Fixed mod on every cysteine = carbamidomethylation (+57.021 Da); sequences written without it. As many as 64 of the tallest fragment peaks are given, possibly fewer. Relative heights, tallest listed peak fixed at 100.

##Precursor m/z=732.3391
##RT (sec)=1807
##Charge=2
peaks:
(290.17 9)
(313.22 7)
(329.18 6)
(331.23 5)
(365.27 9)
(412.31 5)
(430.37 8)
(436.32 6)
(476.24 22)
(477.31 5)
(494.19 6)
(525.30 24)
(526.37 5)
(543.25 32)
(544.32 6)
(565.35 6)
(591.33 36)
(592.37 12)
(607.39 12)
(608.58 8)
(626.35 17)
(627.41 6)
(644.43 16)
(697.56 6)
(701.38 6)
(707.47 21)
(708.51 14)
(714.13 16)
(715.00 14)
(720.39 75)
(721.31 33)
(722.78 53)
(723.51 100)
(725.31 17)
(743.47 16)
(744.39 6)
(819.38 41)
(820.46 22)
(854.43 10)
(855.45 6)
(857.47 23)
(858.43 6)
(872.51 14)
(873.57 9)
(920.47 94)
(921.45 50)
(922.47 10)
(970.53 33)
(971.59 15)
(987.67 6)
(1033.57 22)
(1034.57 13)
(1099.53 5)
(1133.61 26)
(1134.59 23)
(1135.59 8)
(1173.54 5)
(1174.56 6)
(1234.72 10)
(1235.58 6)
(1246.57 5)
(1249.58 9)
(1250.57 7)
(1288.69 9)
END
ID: GGVDTLTVEDWDR as its M+1 isotope
Posterior probability: 90%
Competing matches: none
PTMs: none | Monoisotopic mass: 1461.6736 Da | Explained intensity: 65% | Bonds covered: 10 of 12 | From protein: Short-chain dehydrogenase (B2M23_04620, A0AAC9QS43) | Protein positions: 97-109 | Protein's organism: Eubacterium limosum | Order not shown by the fragments: G1-V3
Annotated peaks: 920.47 -> y(7), 720.39 -> y(5), 722.78 -> prec-H2O++, 921.45 -> y(7) iso1, 819.38 -> y(6), 591.33 -> y(4), 721.31 -> y(5) iso1, 543.25 -> b(6), 525.30 -> b(6)-H2O, 1134.59 -> y(9), 820.46 -> y(6) iso1, 1033.57 -> y(8), 476.24 -> y(3), 626.35 -> b(7)-H2O, 743.47 -> b(8), 644.43 -> b(7), 872.51 -> b(9), 1034.57 -> y(8) iso1, 592.37 -> y(4) iso1, 854.43 -> b(9)-H2O, 1288.69 -> b(12), 1249.58 -> y(10), 290.17 -> y(2), 873.57 -> b(9) iso1, 430.37 -> b(5), 1135.59 -> y(9) iso1, 1250.57 -> y(10) iso1, 329.18 -> b(4), 855.45 -> b(9)-H2O iso1, 544.32 -> b(6) iso1, 744.39 -> b(8) iso1, 987.67 -> b(10), 412.31 -> b(5)-H2O, 477.31 -> y(3) iso1, 1173.54 -> b(11), 526.37 -> b(6)-H2O iso1

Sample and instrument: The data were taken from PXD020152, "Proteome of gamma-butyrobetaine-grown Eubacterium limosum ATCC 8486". Organism: Eubacterium limosum. Conditions of this sample: strain: ATCC 8486; genome: CP019962.1; material: cells; treatment: gamma-butyrobetaine as growth substrate; dose: 50 mM; medium: defined anaerobic low salt medium. Enzyme: trypsin. Run on Orbitrap Fusion. Fragment m/z values are accurate only to about 0.5.